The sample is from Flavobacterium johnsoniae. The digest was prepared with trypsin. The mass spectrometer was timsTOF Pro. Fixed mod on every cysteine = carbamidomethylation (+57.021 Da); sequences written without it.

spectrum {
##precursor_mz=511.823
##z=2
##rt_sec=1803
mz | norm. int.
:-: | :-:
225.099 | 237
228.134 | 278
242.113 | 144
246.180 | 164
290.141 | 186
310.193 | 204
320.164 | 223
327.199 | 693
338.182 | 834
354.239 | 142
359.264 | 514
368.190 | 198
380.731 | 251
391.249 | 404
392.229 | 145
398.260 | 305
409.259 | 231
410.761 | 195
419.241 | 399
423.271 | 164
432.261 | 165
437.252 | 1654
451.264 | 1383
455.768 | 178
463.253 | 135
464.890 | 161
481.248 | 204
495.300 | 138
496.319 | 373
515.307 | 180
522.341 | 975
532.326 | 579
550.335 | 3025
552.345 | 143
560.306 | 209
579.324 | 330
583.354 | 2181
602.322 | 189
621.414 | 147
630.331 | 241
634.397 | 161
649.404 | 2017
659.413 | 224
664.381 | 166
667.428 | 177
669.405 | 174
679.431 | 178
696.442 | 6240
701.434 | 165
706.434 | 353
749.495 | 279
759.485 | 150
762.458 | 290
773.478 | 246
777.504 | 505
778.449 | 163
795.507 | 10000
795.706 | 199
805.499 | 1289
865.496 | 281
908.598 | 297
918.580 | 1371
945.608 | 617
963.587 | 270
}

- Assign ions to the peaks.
  * 795.51 = y7
* 696.44 = y6
* 583.35 = y5
* 437.25 = int(VLSH)
* 451.26 = int(LSHL)
* 338.18 = int(LSH)
* 327.20 = b3
* 359.26 = y3
* 777.50 = y7-H2O
* 496.32 = y4
* 398.26 = y7++
* 908.60 = y8
* 228.13 = b2
* 225.10 = int(SH)
* 664.38 = b6
* 246.18 = y2

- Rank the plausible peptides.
  1) NIVLSHLVK	high

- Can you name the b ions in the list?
  b2, b3 and b6.

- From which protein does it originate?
  ABC transporter ATP-binding protein (BKM63_00695, A0A1J7CQA3), residues 274 to 282 (not unique: other genes encoding it, 1).

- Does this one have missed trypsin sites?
  No site was missed.

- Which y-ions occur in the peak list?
  y2, y3, y4, y5, y6, y7 and y8.